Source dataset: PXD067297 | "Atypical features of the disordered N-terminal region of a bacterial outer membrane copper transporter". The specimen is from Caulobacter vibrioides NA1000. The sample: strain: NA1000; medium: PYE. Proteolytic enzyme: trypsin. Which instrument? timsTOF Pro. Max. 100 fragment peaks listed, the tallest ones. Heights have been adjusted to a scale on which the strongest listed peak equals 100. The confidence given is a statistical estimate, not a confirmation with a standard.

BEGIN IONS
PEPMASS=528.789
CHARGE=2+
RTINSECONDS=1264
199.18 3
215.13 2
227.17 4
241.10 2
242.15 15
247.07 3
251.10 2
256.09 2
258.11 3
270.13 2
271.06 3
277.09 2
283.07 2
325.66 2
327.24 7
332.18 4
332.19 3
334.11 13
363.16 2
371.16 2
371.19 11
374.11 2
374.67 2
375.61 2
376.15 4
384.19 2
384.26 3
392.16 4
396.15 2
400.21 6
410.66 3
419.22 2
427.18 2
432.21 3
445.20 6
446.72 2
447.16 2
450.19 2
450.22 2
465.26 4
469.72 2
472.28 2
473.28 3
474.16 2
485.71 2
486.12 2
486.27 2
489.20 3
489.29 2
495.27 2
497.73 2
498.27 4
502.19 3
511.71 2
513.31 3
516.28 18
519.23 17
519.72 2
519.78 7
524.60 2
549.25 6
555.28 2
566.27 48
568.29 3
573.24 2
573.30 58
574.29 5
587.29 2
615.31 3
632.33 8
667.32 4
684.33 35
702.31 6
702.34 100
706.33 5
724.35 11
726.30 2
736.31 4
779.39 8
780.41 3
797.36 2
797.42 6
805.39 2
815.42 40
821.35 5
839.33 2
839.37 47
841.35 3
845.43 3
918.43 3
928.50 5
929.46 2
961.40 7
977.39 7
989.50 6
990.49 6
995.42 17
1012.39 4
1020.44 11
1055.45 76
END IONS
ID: GALIEGPSGAGK
Estimated confidence: very high
Could also be: -
Mods: none | Elemental formula: C45H77N13O16 | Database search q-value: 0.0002 | Protein match: Serine kinase/phosphatase HprK (hprK, A0A0H3C5G7) | Residues: 18-29 | Observed mass: 1055.563 Da | Order not fixed by the main ion series: G1-A2, G9-K12
Fragment ions: 702.34 [y8], 573.30 [y7], 815.42 [y9], 684.33 [y8-H2O], 516.28 [y6], 242.15 [b3], 519.78 [p-H2O^2+], 797.42 [y9-H2O], 928.50 [y10], 498.27 [y6-H2O], 332.19 [y4], 419.22 [y5]
Another precursor seems to contribute: SMDGTPYMR [z=2] - 334.11 [b3], 566.27 [y4], 667.32 [y5], 724.35 [y6], 839.37 [y7]